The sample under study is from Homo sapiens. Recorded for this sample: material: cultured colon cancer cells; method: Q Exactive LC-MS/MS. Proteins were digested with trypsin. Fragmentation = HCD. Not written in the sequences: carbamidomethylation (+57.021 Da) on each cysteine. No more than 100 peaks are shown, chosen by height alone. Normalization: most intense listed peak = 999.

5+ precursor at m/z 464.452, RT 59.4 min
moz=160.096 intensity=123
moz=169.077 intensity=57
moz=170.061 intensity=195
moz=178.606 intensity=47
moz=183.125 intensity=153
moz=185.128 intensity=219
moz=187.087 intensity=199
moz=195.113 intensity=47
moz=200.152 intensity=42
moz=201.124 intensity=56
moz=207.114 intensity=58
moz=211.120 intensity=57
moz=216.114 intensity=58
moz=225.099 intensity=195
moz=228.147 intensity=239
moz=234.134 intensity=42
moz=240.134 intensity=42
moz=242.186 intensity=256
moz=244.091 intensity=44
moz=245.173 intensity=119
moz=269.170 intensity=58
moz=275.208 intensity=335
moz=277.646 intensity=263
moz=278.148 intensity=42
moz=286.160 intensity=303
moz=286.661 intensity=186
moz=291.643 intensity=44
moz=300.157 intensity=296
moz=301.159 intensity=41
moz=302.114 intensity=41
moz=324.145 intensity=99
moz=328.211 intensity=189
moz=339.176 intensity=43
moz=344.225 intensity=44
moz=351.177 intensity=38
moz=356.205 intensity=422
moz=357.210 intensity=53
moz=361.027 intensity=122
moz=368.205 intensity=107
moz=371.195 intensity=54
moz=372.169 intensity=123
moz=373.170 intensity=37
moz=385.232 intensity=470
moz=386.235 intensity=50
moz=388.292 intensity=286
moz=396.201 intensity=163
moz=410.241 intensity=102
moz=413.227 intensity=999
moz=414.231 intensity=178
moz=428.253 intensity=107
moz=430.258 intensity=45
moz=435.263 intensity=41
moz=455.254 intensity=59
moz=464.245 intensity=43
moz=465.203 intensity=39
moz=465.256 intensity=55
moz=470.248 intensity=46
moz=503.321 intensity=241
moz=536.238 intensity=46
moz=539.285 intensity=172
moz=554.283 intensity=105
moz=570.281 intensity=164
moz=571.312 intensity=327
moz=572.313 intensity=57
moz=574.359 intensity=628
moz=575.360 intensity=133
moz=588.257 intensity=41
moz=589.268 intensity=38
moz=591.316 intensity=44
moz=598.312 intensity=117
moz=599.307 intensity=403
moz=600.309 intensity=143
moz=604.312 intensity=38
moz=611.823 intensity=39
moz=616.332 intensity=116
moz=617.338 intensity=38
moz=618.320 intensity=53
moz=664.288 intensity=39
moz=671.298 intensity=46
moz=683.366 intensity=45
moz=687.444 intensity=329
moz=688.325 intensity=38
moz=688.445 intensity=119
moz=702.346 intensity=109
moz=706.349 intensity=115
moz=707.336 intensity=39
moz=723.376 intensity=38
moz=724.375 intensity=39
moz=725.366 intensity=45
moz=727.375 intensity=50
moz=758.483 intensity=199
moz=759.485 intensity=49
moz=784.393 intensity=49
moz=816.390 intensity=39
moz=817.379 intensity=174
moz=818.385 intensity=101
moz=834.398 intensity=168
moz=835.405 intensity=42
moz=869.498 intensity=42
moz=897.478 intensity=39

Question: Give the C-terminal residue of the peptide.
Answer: K, lysine.

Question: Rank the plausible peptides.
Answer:
- RAQGWQGLKEYDQALADLKK	99%

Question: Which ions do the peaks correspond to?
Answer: 275.208: y2, 388.292: y3, 503.321: y4, 574.359: y5, 687.444: y6, 344.225: y6++, 758.483: y7, 228.147: b2, 356.205: b3, 178.606: b3++, 413.227: b4, 207.114: b4++, 599.307: b5, 300.157: b5++, 727.375: b6, 784.393: b7, 897.478: b8, 816.390: b14++, 435.263: y8-NH3++, 211.120: b2-NH3, 339.176: b3-NH3, 396.201: b4-NH3, 291.643: b5-NH3++, 200.152: a2, 328.211: a3, 385.232: a4, 571.312: a5, 185.128: internal AL, 242.186: internal LK, 244.091: internal DQ, 371.195: internal ALAD, 372.169: internal QGW, 428.253: internal GLKE, 536.238: internal KEYD, 357.210: b3 iso1, 373.170: internal QGW iso1, 386.235: a4 iso1, 414.231: b4 iso1, 572.313: a5 iso1, 575.360: y5 iso1, 600.309: b5 iso1, 688.445: y6 iso1, 759.485: y7 iso1

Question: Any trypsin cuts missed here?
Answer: Yes: after R1, K9 and K19 (3 in all).

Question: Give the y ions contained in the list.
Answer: y2, y3, y4, y5, y6 and y7.

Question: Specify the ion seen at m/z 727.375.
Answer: Assignment for m/z 727.375: b6, i.e. the first 6 residues (RAQGWQ), charge 1+.

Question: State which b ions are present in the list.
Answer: b2, b3, b4, b5, b6, b7, b8 and b14.